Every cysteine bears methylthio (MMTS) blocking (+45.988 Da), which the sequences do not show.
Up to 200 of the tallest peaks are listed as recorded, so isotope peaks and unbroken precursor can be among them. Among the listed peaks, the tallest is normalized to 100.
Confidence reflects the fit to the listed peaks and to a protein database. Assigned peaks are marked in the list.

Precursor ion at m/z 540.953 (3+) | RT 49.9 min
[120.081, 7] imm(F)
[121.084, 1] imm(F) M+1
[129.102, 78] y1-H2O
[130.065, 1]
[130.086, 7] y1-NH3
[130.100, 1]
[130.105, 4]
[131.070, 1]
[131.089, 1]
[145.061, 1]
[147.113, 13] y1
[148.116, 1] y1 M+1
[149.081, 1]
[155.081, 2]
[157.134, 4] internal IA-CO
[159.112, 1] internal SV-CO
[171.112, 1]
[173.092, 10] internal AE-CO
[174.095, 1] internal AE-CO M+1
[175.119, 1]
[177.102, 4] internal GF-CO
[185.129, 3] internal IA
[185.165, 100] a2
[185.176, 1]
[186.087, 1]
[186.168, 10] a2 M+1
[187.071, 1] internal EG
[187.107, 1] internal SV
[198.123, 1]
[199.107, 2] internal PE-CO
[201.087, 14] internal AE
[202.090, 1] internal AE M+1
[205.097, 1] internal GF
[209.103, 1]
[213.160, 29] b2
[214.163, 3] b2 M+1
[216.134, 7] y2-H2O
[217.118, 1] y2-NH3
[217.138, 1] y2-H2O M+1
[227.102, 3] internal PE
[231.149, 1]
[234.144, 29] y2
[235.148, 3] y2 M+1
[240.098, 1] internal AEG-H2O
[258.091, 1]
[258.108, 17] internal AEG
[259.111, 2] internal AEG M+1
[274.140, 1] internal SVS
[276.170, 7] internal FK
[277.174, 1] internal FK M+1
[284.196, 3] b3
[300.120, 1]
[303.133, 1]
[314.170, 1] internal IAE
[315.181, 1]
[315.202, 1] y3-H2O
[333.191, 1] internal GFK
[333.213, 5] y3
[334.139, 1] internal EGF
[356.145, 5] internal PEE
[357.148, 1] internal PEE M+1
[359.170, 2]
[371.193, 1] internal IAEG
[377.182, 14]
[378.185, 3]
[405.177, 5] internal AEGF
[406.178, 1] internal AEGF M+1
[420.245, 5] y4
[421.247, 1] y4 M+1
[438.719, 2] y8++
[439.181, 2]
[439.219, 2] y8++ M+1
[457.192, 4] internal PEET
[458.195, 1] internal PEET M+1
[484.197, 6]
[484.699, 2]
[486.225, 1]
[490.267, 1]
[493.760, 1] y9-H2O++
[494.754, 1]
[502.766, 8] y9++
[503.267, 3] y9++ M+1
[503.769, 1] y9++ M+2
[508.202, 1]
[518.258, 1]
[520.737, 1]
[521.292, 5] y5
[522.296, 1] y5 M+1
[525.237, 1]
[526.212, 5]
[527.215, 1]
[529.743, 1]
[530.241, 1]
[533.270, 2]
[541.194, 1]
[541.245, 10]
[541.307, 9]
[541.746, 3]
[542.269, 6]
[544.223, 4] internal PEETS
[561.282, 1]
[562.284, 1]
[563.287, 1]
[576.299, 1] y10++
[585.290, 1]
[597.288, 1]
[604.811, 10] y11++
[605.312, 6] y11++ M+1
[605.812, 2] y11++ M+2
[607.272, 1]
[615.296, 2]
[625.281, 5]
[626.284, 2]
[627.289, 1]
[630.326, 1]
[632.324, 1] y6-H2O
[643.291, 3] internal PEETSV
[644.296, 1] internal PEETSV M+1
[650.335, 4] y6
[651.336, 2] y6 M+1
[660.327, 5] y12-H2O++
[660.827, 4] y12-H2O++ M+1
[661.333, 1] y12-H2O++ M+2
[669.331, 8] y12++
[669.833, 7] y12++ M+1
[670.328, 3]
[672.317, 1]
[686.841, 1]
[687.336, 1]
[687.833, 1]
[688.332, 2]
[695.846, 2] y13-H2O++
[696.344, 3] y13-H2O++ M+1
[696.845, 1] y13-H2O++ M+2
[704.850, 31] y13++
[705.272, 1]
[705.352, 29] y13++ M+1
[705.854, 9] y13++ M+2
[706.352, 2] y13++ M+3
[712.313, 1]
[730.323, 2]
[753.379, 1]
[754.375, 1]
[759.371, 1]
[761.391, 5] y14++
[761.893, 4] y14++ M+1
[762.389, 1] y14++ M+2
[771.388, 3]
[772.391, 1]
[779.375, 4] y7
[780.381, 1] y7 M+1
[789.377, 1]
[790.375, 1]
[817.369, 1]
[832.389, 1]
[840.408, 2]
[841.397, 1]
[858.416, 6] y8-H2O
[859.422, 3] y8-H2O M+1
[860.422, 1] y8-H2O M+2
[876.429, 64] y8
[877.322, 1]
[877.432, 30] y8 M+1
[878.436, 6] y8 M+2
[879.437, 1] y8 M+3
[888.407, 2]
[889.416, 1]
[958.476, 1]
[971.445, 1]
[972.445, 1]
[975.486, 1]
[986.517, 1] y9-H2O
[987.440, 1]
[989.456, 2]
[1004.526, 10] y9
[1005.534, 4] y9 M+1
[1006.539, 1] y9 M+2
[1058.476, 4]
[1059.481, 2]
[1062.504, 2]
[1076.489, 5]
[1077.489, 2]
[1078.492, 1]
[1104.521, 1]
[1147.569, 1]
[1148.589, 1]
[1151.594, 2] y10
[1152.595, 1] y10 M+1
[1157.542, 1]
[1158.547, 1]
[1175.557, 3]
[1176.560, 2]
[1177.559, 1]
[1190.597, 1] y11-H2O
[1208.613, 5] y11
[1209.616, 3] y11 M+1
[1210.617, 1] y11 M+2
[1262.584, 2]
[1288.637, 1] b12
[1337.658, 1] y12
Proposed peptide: VIAEGFKPEETSVSK - confident, 99%
PTMs: none
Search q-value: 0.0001
Neutral mass: 1619.837 Da
Stretches of unproven order: none

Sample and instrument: The sample originates from Marchantia polymorpha. Digestion protease: trypsin. Acquisition: HCD on Orbitrap Exploris 480.